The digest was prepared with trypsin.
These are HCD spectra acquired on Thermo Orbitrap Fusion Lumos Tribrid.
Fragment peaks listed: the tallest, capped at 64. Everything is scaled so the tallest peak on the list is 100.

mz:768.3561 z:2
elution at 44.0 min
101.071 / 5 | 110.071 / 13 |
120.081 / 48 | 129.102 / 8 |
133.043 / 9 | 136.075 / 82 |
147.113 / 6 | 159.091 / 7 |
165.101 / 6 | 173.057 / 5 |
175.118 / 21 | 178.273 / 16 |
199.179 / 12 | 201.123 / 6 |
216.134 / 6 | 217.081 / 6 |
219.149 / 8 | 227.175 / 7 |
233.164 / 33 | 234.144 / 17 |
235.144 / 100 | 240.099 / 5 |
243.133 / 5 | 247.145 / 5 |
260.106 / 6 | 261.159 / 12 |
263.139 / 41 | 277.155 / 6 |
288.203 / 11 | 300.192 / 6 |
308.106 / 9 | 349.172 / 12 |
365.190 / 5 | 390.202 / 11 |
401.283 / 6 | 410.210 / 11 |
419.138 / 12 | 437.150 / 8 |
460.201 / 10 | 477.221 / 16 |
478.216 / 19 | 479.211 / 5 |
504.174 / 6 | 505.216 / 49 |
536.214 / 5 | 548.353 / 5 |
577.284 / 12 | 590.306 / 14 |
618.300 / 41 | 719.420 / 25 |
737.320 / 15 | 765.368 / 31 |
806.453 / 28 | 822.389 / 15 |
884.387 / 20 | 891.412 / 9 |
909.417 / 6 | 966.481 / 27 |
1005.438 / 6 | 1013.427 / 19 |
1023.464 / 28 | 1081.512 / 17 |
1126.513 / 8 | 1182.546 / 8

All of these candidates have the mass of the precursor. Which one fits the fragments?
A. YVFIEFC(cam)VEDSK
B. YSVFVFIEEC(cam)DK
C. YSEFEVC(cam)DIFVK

A, that is, YVFIEFC(cam)VEDSK. Matched b and y fragment ions: 11 for A, 1 for B and 1 for C.

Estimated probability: 0.99
Assignments: 120.081 imm. F | 129.102 y1-H2O | 133.043 imm. C(cam) | 136.075 imm. Y | 147.113 y1 | 216.134 y2-H2O | 219.149 int VF-CO | 233.164 int FI-CO | 234.144 y2 | 235.144 a2 | 243.133 int IE | 247.145 int VF | 260.106 int C(cam)V | 261.159 int FI | 263.139 b2 | 308.106 int FC(cam) | 349.172 y3 | 390.202 int FIE | 410.210 b3 | 419.138 int EFC(cam)-H2O | 437.150 int EFC(cam) | 460.201 y4-H2O | 478.216 y4 | 504.174 int C(cam)VED | 577.284 y5 | 737.320 y6 | 884.387 y7 | 1013.427 y8 | 1126.513 y9